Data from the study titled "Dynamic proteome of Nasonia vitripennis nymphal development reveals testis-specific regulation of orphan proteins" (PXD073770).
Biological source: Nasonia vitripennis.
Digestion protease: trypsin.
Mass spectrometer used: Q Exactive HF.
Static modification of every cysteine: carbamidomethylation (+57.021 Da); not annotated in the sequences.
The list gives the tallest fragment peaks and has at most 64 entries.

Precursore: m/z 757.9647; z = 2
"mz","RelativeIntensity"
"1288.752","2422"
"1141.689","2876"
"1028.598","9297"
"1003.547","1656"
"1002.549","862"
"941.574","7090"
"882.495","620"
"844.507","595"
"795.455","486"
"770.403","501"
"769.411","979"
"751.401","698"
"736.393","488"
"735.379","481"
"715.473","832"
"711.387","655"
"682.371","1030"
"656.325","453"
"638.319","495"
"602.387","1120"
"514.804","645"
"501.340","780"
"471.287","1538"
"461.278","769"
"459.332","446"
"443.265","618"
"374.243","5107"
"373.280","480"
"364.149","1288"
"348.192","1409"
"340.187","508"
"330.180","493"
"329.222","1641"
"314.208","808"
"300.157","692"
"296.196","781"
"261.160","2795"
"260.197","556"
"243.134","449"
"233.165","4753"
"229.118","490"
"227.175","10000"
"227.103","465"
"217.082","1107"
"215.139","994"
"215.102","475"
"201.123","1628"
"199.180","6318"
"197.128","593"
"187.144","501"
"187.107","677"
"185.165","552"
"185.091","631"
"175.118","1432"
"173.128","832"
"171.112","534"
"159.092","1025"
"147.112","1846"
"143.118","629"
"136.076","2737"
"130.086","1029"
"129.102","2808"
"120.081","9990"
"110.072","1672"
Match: LLFISPELTQLLK (confidence 0.99)
Monoisotopic mass: 1513.9120 Da
Error: +1.9 ppm
Intensity explained: 75%
Taxon: Nasonia vitripennis
Explained peaks: {"120.081": "imm(F)", "129.102": "y1-18", "130.086": "y1-17", "147.112": "y1", "173.128": "int. IS-28", "185.091": "int. SP", "187.144": "int. LT-28", "197.128": "int. LT-18", "199.180": "a2", "201.123": "int. IS", "215.139": "int. LT", "227.103": "int. PE", "227.175": "b2", "233.165": "int. LF-28", "243.134": "int. EL", "260.197": "y2", "261.160": "int. LF", "330.180": "int. FIS-18", "340.187": "int. PEL", "348.192": "int. FIS", "373.280": "y3", "374.243": "b3", "461.278": "int. LFIS", "471.287": "y8^2+", "501.340": "y4", "514.804": "y9^2+", "602.387": "y5", "715.473": "y6", "844.507": "y7", "941.574": "y8", "1028.598": "y9", "1141.689": "y10", "1288.752": "y11"}